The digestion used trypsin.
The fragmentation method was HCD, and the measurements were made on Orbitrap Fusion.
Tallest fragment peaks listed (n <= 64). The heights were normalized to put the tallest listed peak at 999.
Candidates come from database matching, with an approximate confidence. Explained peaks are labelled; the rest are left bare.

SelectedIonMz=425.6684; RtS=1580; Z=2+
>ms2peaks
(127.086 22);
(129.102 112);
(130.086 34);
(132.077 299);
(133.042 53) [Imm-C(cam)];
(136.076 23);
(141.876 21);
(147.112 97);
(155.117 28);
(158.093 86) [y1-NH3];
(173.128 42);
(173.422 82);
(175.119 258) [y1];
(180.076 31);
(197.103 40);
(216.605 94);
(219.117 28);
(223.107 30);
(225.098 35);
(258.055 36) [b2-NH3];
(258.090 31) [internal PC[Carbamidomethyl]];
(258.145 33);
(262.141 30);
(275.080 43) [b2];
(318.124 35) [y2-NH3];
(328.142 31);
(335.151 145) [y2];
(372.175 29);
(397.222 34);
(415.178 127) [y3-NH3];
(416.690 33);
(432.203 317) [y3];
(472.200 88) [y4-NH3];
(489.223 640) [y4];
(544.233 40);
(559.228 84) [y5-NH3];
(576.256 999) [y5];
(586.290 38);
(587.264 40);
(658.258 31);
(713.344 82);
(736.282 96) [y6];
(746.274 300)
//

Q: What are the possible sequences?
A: NC[Carbamidomethyl]SGPC[Carbamidomethyl]R
Confidence: 99%

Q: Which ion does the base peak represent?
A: m/z 576.256 is identified as y5, representing the last 5 residues (SGPCR), charge 1+.